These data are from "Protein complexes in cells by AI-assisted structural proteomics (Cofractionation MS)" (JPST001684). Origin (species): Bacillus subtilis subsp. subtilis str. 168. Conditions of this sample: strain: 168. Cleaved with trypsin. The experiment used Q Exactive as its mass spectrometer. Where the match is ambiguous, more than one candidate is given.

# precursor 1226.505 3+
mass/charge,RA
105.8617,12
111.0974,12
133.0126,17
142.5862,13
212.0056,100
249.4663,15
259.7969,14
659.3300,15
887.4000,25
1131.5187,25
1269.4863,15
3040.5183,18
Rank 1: NGGGSGSGGYNEGNSGGGQYFGGGQNDNPFGGNQNNQR - 0.60
Ions assigned:
y5 659.33
y8 887.40
y10 1131.52